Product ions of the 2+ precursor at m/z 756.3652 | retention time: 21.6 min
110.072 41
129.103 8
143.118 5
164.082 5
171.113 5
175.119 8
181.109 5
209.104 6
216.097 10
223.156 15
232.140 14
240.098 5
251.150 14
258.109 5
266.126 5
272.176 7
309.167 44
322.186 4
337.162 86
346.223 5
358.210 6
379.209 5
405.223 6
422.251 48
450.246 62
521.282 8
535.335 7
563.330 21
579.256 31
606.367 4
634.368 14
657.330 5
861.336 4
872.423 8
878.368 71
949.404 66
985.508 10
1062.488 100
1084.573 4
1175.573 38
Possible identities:
1) AGAHIIAPSDMSEGR: 99%
Error: -2.6 ppm | Cleavages seen: 7 of 14 | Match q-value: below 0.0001 | From protein: Delta-aminolevulinic acid dehydratase (EmuJ_000471300, A0A068XYG4) | Protein positions: 191-205 | Organism: Echinococcus multilocularis
Peak identities: 110.07 is H immonium | 175.12 is y1 | 181.11 is internal AH-CO | 209.10 is internal AH | 223.16 is internal HI-CO | 232.14 is y2 | 251.15 is internal HI | 266.13 is internal GAH | 309.17 is a4 | 322.19 is internal AHI | 337.16 is b4 | 379.21 is internal GAHI | 422.25 is a5 | 450.25 is b5 | 535.34 is a6 | 563.33 is b6 | 579.26 is y5 | 634.37 is b7 | 861.34 is y8-NH3 | 878.37 is y8 | 949.40 is y9 | 1062.49 is y10 | 1175.57 is y11

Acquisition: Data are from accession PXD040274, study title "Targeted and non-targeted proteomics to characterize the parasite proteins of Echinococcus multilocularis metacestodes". The sample was taken from Echinococcus multilocularis. Digestion protease: trypsin. Fragmented by HCD.